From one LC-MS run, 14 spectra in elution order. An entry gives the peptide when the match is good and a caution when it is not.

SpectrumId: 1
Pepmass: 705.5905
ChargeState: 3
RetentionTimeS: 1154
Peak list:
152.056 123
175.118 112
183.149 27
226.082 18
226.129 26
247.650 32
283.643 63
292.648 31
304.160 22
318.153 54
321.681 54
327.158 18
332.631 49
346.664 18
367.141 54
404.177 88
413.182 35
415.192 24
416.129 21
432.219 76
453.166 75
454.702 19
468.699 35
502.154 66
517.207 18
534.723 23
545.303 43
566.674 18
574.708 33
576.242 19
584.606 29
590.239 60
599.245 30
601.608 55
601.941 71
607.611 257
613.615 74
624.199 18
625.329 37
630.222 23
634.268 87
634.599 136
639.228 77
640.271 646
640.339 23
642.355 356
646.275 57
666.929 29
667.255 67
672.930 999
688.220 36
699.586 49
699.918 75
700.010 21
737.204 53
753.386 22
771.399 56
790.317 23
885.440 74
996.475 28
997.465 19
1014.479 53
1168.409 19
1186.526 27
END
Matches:
* S[+79.9663]RS[+79.9663]RDS[+79.9663]GDENEPIQER (prob. 0.98)
Fragment assignments: 175.118: y1; 226.129: b2-H3PO4; 304.160: y2; 321.681: y5++; 332.631: b5-H3PO4++; 415.192: y3-NH3; 416.129: b6-H3PO4++; 432.219: y3; 502.154: b8-H3PO4++; 545.303: y4; 566.674: b9-H3PO4++; 625.329: y5-NH3; 642.355: y5; 672.930: p-H3PO4+++; 688.220: b11-H3PO4++; 699.586: p-H2O+++; 699.918: p-NH3+++; 737.204: b11++; 753.386: y6-H2O; 771.399: y6; 885.440: y7; 996.475: y8-H2O; 997.465: y8-NH3; 1014.479: y8; 1186.526: y10

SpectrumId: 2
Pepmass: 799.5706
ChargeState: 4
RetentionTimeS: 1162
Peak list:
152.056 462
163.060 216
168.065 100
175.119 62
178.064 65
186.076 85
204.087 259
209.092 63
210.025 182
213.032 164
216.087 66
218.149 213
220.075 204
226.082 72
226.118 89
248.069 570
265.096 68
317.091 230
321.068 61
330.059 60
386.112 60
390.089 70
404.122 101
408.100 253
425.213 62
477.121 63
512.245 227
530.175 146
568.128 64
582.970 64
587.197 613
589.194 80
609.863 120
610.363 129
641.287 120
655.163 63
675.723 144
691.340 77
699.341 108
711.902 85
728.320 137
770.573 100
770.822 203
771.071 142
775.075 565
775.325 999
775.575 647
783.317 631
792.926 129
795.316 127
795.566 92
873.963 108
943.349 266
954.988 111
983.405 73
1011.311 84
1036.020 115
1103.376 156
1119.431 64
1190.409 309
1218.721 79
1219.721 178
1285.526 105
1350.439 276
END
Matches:
* NKDQSEQETSDADQHVTSNAS[+79.9663]DSESSYR (prob. 0.65)
* NKDQS[+79.9663]EQETSDADQHVTSNASDSESSYR (prob. 0.05)
* NKDQSEQETSDADQHVTS[+79.9663]NASDSESSYR (prob. 0.05)
Fragment assignments under the best match: 175.119: y1; 226.118: b2-NH3; 425.213: y3; 512.245: y4; 641.287: y5; 728.320: y6; 775.075: p-H3PO4++++; 775.325: p-H3PO4++++ isotope; 775.575: p-H3PO4++++ 2nd isotope; 795.316: p-NH3++++; 795.566: p-NH3++++ isotope; 983.405: y9-H3PO4; 1285.526: y12-H3PO4

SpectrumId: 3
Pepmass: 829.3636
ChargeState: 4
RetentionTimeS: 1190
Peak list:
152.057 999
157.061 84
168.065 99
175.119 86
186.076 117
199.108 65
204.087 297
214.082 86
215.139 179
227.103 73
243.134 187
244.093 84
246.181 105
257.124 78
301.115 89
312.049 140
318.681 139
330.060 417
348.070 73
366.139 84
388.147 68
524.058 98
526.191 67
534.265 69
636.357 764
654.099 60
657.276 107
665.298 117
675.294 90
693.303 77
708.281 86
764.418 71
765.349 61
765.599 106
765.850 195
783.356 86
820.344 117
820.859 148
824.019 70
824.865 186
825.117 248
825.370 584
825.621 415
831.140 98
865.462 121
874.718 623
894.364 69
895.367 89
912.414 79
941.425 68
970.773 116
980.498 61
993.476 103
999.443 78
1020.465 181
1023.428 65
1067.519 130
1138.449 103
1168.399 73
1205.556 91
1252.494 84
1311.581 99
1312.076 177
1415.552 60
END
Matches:
* SGSSSSSIPESQSNHSN[+0.9840]QSDSGVSDTQPAGHVR (prob. 0.40)
* SGSSSSSIPESQSN[+0.9840]HSNQSDSGVSDTQPAGHVR (prob. 0.40)
Fragment assignments under the best match: 175.119: y1; 214.082: b3-H2O; 301.115: b4-H2O; 318.681: y6++; 388.147: b5-H2O; 534.265: y10++; 636.357: y6; 675.294: b8-H2O; 693.303: b8; 764.418: y7; 824.865: p-H2O++++; 825.117: p-NH3++++; 825.370: p-NH3++++ isotope; 825.621: p-NH3++++ 2nd isotope; 865.462: y8; 874.718: y25+++; 912.414: y26+++; 941.425: y27+++; 980.498: y9; 999.443: y29+++; 1067.519: y10; 1311.581: y25++; 1312.076: y25++ isotope

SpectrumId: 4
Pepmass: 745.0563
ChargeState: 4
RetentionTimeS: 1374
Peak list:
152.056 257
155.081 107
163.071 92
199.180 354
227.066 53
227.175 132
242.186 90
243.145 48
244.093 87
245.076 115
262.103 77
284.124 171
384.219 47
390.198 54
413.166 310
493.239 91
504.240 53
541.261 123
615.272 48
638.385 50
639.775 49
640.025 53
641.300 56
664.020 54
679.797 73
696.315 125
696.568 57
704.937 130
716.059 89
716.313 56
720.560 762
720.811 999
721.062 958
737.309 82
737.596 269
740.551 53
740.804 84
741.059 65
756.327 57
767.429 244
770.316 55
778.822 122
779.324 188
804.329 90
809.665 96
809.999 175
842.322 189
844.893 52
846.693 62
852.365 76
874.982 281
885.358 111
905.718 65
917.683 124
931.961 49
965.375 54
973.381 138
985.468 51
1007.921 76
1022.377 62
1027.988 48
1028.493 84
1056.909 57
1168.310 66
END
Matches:
* LLKPGEEPS[+79.9663]EYT[+79.9663]DEEDTKDHNKQD (prob. 0.80)
* LLKPGEEPS[+79.9663]EY[+79.9663]TDEEDTKDHNKQD (prob. 0.10)
* LLKPGEEPSEY[+79.9663]T[+79.9663]DEEDTKDHNKQD (prob. 0.10)
Fragment assignments under the best match: 199.180: a2; 227.175: b2; 244.093: y2-H2O; 245.076: y2-NH3; 262.103: y2; 284.124: internal-PGE; 384.219: b7++; 390.198: y3; 413.166: internal-PGEE; 493.239: y8++; 504.240: y4; 615.272: y10++; 638.385: b6; 641.300: y5; 679.797: y11++; 720.560: p-H3PO4++++; 720.811: p-H3PO4++++ isotope; 721.062: p-H3PO4++++ 2nd isotope; 737.309: y12++; 737.596: y17+++; 740.551: p-H2O++++; 740.804: p-NH3++++; 741.059: p-NH3++++ isotope; 756.327: y6; 767.429: b7; 778.822: y13-H3PO4++; 779.324: y13-H3PO4++ isotope; 874.982: y21+++; 917.683: y22+++; 985.468: y8; 1056.909: y17-H3PO4++

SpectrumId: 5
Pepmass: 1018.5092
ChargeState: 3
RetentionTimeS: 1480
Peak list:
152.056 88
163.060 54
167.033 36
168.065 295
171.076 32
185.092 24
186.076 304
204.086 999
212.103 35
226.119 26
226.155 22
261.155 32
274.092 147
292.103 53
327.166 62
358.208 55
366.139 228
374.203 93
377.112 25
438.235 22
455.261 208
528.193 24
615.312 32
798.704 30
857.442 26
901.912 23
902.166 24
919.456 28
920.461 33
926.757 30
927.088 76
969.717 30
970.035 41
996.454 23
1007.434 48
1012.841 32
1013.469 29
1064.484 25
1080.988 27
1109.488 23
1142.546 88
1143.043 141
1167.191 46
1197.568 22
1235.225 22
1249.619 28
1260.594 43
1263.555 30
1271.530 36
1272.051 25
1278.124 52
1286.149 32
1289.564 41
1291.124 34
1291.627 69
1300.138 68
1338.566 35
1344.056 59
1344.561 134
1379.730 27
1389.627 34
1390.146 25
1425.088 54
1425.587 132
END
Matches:
* SSETSGIARPEEGRPVVSGTGNDITTPPNK (prob. 0.60)
Fragment assignments: 261.155: y2; 358.208: y3; 438.235: y4-NH3; 455.261: y4; 920.461: b18++; 1012.841: p-NH3+++; 1142.546: b23++; 1143.043: b23++ isotope; 1197.568: y12-NH3; 1249.619: b25++; 1291.124: b26-H2O++; 1291.627: b26-NH3++; 1300.138: b26++

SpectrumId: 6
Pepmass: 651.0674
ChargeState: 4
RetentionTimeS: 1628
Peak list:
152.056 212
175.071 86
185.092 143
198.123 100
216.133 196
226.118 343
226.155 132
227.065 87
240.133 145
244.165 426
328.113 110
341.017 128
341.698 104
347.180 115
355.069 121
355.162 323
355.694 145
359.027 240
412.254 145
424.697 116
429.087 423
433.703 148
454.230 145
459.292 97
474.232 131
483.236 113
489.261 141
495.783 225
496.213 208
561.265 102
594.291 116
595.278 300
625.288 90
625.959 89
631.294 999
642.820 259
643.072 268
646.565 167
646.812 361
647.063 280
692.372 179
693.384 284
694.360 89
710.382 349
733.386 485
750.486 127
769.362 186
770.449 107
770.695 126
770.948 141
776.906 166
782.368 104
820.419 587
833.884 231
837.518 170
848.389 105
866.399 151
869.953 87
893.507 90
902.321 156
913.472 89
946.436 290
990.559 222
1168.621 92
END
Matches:
* QKPQEVPQEN[+0.9840]GMEDPSISFSKPK (prob. 0.85)
Fragment assignments: 226.155: y2-H2O; 240.133: b2-NH3; 244.165: y2; 347.180: b6-NH3++; 355.162: internal-PQE; 355.694: b6++; 454.230: internal-PQEV; 459.292: y4; 495.783: y9++; 594.291: b5-NH3; 631.294: y17+++; 646.565: p-H2O++++; 646.812: p-NH3++++; 647.063: p-NH3++++ isotope; 692.372: b6-H2O; 693.384: y6; 710.382: b6; 769.362: y14++; 782.368: y21+++; 833.884: y15++; 893.507: y8; 946.436: y17++; 990.559: y9

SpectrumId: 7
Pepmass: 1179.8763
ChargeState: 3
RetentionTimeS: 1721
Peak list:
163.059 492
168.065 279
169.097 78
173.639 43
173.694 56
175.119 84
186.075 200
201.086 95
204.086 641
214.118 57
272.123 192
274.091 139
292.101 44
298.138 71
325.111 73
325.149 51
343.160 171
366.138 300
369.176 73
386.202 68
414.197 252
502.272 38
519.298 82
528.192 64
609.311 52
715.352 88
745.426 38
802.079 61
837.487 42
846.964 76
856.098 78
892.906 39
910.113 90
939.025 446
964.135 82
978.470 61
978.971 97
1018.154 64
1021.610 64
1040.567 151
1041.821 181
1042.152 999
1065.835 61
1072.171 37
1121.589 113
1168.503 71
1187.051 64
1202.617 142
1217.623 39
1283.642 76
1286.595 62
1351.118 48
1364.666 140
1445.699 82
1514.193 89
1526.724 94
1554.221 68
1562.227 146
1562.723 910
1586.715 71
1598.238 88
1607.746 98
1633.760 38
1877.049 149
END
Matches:
* AAEAAPPTQEAQGETEPTEQ[+0.9840]APDALEQAADTSRR (prob. 0.65)
* AAEAAPPTQEAQ[+0.9840]GETEPTEQAPDALEQAADTSRR (prob. 0.10)
Fragment assignments under the best match: 175.119: y1; 272.123: b3; 298.138: internal-Q[+0.9840]AP; 325.149: b4-H2O; 343.160: b4; 369.176: internal-EAAP; 386.202: a5; 414.197: b5; 502.272: y4-NH3; 519.298: y4; 609.311: y11++; 715.352: y13++; 978.971: y18++; 1187.051: y22++; 1217.623: y11; 1286.595: y24++; 1351.118: y25++; 1514.193: y28++; 1554.221: y29-NH3++; 1562.723: y29++; 1598.238: y30++; 1633.760: y31++

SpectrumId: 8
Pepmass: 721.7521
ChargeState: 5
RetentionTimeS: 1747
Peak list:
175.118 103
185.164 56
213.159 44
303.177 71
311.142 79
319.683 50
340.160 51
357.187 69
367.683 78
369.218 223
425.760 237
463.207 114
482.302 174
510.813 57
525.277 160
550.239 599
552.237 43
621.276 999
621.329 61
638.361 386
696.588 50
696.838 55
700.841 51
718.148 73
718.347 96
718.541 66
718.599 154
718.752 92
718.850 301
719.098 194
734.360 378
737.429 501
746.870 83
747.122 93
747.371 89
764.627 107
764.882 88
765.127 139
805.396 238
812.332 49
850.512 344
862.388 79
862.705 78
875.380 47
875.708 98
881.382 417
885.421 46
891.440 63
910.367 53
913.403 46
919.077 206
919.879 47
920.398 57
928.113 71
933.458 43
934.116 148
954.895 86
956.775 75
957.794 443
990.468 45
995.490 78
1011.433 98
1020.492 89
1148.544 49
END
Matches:
* KNNPAIVIIGNN[+0.9840]GQIHYDHQNDGASQALASC[+57.0215]QR (prob. 0.65)
* KNNPAIVIIGN[+0.9840]NGQIHYDHQNDGASQALASC[+57.0215]QR (prob. 0.10)
* KNNPAIVIIGNNGQIHYDHQN[+0.9840]DGASQALASC[+57.0215]QR (prob. 0.10)
Fragment assignments under the best match: 175.118: y1; 185.164: internal-IV-CO; 213.159: internal-IV; 303.177: y2; 311.142: y5++; 319.683: b6++; 340.160: b3-NH3; 357.187: b3; 367.683: y6++; 369.218: b7++; 425.760: b8++; 463.207: y3; 482.302: b9++; 510.813: b10++; 525.277: b5; 550.239: y4; 621.276: y5; 621.329: b6-NH3; 638.361: b6; 718.148: p-H2O^5; 718.347: p-NH3^5; 718.541: p-NH3^5 isotope; 734.360: y6; 737.429: b7; 805.396: y7; 850.512: b8; 881.382: y24+++; 919.077: y25+++; 933.458: y8; 934.116: b26+++; 956.775: y26+++; 957.794: b27+++; 995.490: b28+++; 1020.492: y9; 1148.544: y11

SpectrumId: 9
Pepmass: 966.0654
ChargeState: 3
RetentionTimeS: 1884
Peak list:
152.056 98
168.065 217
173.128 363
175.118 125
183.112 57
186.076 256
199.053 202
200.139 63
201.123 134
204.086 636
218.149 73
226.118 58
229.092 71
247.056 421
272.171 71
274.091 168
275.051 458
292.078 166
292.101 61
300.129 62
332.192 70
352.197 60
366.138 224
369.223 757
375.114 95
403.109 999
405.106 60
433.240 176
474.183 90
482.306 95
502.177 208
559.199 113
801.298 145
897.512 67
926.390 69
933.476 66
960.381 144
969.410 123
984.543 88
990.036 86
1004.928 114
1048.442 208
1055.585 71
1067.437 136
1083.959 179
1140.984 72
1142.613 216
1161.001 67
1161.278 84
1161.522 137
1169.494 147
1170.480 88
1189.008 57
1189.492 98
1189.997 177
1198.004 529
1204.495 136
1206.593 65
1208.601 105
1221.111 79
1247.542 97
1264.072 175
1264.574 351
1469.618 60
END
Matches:
* C[+39.9949]MQVGGNASASSFFHQHGC[+57.0215]STNDTNAK (prob. 0.75)
Fragment assignments: 200.139: y2-H2O; 201.123: y2-NH3; 218.149: y2; 229.092: internal-GGN; 247.056: a2; 275.051: b2; 300.129: internal-GGNA; 332.192: y3; 375.114: a3; 403.109: b3; 433.240: y4; 474.183: a4; 502.177: b4; 559.199: b5; 801.298: b8; 960.381: p-NH3+++; 969.410: y17++; 1004.928: y18++; 1048.442: y19++; 1067.437: y10; 1083.959: y20++; 1140.984: y21++; 1169.494: y22++; 1189.008: y23-H2O++; 1189.492: y23-NH3++; 1189.997: y23-NH3++ isotope; 1198.004: y23++; 1204.495: y11; 1247.542: y24++; 1469.618: y13

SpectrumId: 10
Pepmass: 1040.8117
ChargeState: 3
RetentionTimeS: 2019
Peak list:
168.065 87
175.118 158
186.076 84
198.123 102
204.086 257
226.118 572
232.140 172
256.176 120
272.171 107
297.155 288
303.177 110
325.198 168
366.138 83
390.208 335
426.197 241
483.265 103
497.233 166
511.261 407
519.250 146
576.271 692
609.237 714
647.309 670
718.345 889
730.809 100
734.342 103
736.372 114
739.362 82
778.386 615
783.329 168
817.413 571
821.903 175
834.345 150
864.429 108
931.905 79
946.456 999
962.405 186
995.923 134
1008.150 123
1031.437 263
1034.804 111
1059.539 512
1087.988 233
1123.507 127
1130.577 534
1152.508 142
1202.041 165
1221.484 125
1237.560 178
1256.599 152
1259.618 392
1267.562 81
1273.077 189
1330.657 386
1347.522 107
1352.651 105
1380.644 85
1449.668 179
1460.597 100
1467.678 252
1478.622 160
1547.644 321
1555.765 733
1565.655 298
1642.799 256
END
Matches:
* RVS[+79.9663]GEPQQSGDGSLSPQAEAIEVAAGESAGR (prob. 0.98)
Fragment assignments: 175.118: y1; 198.123: internal-PQ-CO; 226.118: internal-PQ; 232.140: y2; 256.176: b2; 297.155: internal-PQA; 303.177: y3; 325.198: b3-H3PO4; 390.208: y4; 426.197: internal-PQAE; 497.233: internal-PQAEA; 511.261: b5-H3PO4; 519.250: y5; 576.271: y6; 609.237: b5; 647.309: y7; 718.345: y8; 730.809: b14-H2O++; 734.342: b15-H3PO4++; 736.372: b7-H3PO4; 778.386: y16++; 783.329: b15++; 817.413: y9; 821.903: y17++; 834.345: b7; 864.429: b8-H3PO4; 946.456: y10; 962.405: b8; 995.923: b19++; 1008.150: p-H3PO4+++; 1031.437: b20++; 1034.804: p-H2O+++; 1059.539: y11; 1087.988: b21++; 1123.507: b11-H3PO4; 1130.577: y12; 1152.508: b22++; 1202.041: b23++; 1221.484: b11; 1237.560: b24++; 1256.599: y26++; 1259.618: y13; 1267.562: b13-H3PO4; 1273.077: b25++; 1330.657: y14; 1347.522: b13-H2O; 1380.644: b14-H3PO4; 1467.678: b15-H3PO4; 1478.622: b14; 1547.644: b15-H2O; 1555.765: y16; 1565.655: b15; 1642.799: y17

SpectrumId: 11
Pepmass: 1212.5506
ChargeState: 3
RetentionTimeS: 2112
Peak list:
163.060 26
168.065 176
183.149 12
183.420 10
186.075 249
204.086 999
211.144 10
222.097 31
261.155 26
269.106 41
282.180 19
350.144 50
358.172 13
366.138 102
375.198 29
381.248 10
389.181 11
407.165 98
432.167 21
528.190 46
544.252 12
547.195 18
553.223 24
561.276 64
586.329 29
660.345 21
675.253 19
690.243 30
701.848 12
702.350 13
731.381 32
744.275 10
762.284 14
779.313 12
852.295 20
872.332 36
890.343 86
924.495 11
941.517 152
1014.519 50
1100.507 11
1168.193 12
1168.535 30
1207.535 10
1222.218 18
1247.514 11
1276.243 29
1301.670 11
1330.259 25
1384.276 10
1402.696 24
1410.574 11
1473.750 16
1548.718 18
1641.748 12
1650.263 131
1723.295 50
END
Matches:
* SGEELDGFEGEASSTSM[+15.9949]ISGASSPYQPTTEPVSQR selected as M+1 (prob. 0.60)
Fragment assignments: 586.329: y5; 701.848: y12++; 702.350: y12++ isotope; 1014.519: y9; 1402.696: y12

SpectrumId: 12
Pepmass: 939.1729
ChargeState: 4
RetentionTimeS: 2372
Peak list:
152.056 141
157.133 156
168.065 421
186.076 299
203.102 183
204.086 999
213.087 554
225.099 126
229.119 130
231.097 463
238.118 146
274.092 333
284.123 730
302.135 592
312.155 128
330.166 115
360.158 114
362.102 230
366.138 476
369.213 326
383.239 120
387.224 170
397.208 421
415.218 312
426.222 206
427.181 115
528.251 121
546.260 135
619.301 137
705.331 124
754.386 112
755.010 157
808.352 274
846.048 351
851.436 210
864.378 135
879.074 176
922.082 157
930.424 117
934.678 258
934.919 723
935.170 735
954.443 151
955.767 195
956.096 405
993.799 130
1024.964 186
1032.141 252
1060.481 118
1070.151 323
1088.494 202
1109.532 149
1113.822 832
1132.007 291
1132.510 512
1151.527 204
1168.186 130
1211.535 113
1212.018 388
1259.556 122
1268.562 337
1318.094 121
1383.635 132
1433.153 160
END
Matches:
* ETAIMDDLTEVLC[+57.0215]SGAGGVHSGGSGDGAGSGGPGAQN[+0.9840]HVK (prob. 0.85)
* ETAIMDDLTEVLC[+57.0215]SGAGGVHSGGSGDGAGSGGPGAQ[+0.9840]NHVK (prob. 0.05)
Fragment assignments under the best match: 203.102: a2; 213.087: b2-H2O; 225.099: internal-HS; 229.119: internal-DL; 231.097: b2; 284.123: b3-H2O; 302.135: b3; 312.155: internal-DLT-H2O; 330.166: internal-DLT; 360.158: internal-IMD; 362.102: internal-MDD; 383.239: y3; 387.224: a4; 397.208: b4-H2O; 415.218: b4; 426.222: y8++; 528.251: b5-H2O; 546.260: b5; 619.301: y14++; 705.331: y16++; 754.386: y7; 755.010: y27+++; 808.352: y28+++; 846.048: y29+++; 851.436: y8; 879.074: y30+++; 922.082: y31+++; 934.678: p-H2O++++; 934.919: p-NH3++++; 935.170: p-NH3++++ isotope; 955.767: y32+++; 956.096: y32+++ isotope; 1070.151: y35+++; 1088.494: y26++; 1109.532: y12; 1113.822: y36+++; 1132.007: y27++; 1132.510: y27++ isotope; 1151.527: y37+++; 1212.018: y28++; 1259.556: y29-H2O++; 1268.562: y29++; 1318.094: y30++; 1433.153: y32++

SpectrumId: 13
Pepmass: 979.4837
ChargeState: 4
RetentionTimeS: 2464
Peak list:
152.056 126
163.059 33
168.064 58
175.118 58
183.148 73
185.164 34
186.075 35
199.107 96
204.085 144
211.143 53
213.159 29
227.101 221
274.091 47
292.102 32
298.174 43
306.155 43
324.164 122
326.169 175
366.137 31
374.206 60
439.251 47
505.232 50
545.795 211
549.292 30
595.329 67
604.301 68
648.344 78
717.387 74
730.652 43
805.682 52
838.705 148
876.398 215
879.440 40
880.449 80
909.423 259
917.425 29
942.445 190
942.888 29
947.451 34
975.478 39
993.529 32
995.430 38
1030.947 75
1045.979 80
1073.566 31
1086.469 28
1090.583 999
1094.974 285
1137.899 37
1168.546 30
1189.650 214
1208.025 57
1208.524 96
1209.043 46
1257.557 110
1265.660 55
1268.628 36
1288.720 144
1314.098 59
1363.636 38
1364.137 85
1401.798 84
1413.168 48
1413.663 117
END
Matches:
* SVHPNLPSDKSQDATS[+79.9663]SSAAQPEVIVVPLYLVNTDR (prob. 0.20)
* SVHPNLPSDKSQDATSSS[+79.9663]AAQPEVIVVPLYLVNTDR (prob. 0.20)
* SVHPNLPSDKSQDATSS[+79.9663]SAAQPEVIVVPLYLVNTDR (prob. 0.20)
* SVHPNLPSDKS[+79.9663]QDATSSSAAQPEVIVVPLYLVNTDR (prob. 0.15)
Fragment assignments under the best match: 175.118: y1; 183.148: internal-LP-CO; 185.164: internal-VI-CO; 199.107: internal-PE-CO; 211.143: internal-LP; 213.159: internal-VI; 227.101: internal-PE; 298.174: internal-LPS; 306.155: b3-H2O; 324.164: b3; 326.169: internal-PEV; 374.206: internal-PLY; 439.251: internal-PEVI; 505.232: y4; 545.795: y9++; 595.329: y10++; 604.301: y5; 648.344: b6; 717.387: y6; 805.682: b23+++; 838.705: b24+++; 876.398: b25+++; 880.449: y7; 909.423: b26+++; 942.445: b27+++; 947.451: b9; 993.529: y8; 995.430: b19++; 1030.947: b20++; 1045.979: b21-H3PO4++; 1073.566: y9-NH3; 1086.469: b21-NH3++; 1090.583: y9; 1094.974: b21++; 1189.650: y10; 1208.025: b23++; 1208.524: b23++ isotope; 1257.557: b24++; 1288.720: y11; 1314.098: b25++; 1363.636: b26++; 1364.137: b26++ isotope; 1401.798: y12; 1413.168: b27++; 1413.663: b27++ isotope

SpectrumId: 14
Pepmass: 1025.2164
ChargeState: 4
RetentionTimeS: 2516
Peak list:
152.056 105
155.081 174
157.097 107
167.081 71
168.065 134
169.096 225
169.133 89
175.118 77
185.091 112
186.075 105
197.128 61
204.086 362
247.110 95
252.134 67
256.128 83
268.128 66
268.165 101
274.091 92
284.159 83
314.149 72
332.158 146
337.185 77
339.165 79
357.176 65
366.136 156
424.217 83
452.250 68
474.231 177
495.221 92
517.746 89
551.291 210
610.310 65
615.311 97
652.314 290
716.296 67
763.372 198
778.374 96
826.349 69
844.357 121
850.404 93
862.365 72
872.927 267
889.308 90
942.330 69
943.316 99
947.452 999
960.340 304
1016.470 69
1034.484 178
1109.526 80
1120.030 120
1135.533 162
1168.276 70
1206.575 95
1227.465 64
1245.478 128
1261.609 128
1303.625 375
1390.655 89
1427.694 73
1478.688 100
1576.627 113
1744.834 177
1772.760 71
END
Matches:
* QSSASGY[+79.9663]QAPSTPSFPVSPAYYPGLSSPATSPSPDSAAFR (prob. 0.40)
* QSSAS[+79.9663]GYQAPSTPSFPVSPAYYPGLSSPATSPSPDSAAFR (prob. 0.15)
* QSS[+79.9663]ASGYQAPSTPSFPVSPAYYPGLSSPATSPSPDSAAFR (prob. 0.15)
* QS[+79.9663]SASGYQAPSTPSFPVSPAYYPGLSSPATSPSPDSAAFR (prob. 0.15)
Fragment assignments under the best match: 155.081: internal-PG; 157.097: internal-PS-CO; 167.081: internal-PS-H2O; 169.096: internal-AP; 169.133: internal-PV-CO; 175.118: y1; 185.091: internal-PS; 197.128: internal-PV; 256.128: internal-APS; 268.165: internal-PGL; 284.159: internal-PVS; 314.149: internal-PSF-H2O; 332.158: internal-PSF; 357.176: internal-APST; 452.250: internal-PVSPA; 474.231: y9++; 495.221: internal-PAYY; 517.746: y10++; 551.291: y5; 615.311: internal-PSFPVS; 652.314: y13++; 763.372: y7; 850.404: y8; 872.927: y18++; 889.308: b8; 942.330: b9-H2O; 943.316: b9-NH3; 947.452: y9; 960.340: b9; 1016.470: y10-H2O; 1034.484: y10; 1120.030: y22++; 1135.533: y11; 1206.575: y12; 1227.465: b12-H2O; 1245.478: b12; 1261.609: y25++; 1303.625: y13; 1390.655: y14; 1576.627: b15; 1744.834: y18; 1772.760: b17

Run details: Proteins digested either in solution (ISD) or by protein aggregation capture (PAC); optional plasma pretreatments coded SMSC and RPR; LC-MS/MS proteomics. The protease used was trypsin. These are HCD spectra.